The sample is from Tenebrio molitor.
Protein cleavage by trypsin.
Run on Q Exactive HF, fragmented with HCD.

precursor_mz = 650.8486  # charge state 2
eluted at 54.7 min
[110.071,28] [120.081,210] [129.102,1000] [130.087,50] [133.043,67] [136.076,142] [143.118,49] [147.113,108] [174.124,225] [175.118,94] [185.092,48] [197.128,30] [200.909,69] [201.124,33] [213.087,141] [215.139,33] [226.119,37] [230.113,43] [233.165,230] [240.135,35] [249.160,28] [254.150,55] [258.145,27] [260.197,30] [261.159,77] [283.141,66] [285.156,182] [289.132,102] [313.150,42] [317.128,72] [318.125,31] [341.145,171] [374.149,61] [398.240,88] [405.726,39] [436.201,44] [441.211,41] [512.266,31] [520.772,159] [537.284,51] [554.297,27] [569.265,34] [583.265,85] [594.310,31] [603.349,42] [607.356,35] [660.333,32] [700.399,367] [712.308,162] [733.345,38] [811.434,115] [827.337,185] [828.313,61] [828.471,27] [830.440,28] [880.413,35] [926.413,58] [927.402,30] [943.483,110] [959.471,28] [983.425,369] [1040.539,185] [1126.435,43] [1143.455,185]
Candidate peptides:
* IFPDQPSQQLK: 99%
PTMs: none
Elemental formula: C59H93N15O18
Theoretical neutral mass: 1299.6823 Da
Backbone bonds with an ion: 7 of 10
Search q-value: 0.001
Source protein: F-box domain-containing protein (GEV33_008839, A0A8J6HHY2)
Residues: 722-732
Protein's organism: Tenebrio molitor
Observed mass: 1299.683 Da
Order not shown by the fragments: D4-Q5, S7-Q9
Fragment annotation: Imm-F 120.081; y1-H2O 129.102; y1-NH3 130.087; y1 147.113; a2 233.165; y2 260.197; b2 261.159; int(QPS) 313.150; int(PDQ) 341.145; y7-H2O++ 405.726; int(QPSQ) 441.211; y9-NH3++ 512.266; y9++ 520.772; int(PSQQL) 554.297; y10++ 594.310; y5 603.349; y6 700.399; y7-NH3 811.434; y8 943.483; y9 1040.539